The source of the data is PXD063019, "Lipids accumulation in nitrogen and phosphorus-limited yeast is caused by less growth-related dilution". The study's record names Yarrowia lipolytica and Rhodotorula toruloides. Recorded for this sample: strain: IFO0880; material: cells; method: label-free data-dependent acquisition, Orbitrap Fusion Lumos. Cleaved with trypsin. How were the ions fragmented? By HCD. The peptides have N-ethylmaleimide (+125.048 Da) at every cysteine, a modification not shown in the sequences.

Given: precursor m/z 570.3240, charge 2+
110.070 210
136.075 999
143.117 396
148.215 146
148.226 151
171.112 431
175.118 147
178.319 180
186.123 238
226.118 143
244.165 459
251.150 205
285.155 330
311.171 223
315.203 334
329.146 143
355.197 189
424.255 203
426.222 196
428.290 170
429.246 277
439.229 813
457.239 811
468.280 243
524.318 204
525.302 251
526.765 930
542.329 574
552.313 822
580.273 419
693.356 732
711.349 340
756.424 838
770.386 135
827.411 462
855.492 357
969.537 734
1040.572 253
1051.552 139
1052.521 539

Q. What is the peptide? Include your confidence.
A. VANVNDVIAPK
Chance of being right: 99%

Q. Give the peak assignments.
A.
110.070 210 n/a
136.075 999 n/a
143.117 396 a2
148.215 146 n/a
148.226 151 n/a
171.112 431 b2
175.118 147 n/a
178.319 180 n/a
186.123 238 n/a
226.118 143 n/a
244.165 459 y2
251.150 205 n/a
285.155 330 b3
311.171 223 n/a
315.203 334 y3
329.146 143 internal VND
355.197 189 n/a
424.255 203 n/a
426.222 196 n/a
428.290 170 y4
429.246 277 n/a
439.229 813 n/a
457.239 811 n/a
468.280 243 n/a
524.318 204 n/a
525.302 251 n/a
526.765 930 n/a
542.329 574 n/a
552.313 822 n/a
580.273 419 n/a
693.356 732 n/a
711.349 340 n/a
756.424 838 y7
770.386 135 n/a
827.411 462 n/a
855.492 357 y8
969.537 734 y9
1040.572 253 y10
1051.552 139 n/a
1052.521 539 n/a

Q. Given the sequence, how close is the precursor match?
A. Error in ppm: -1.0 (calculated m/z 570.3246).

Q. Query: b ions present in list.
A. b2 and b3.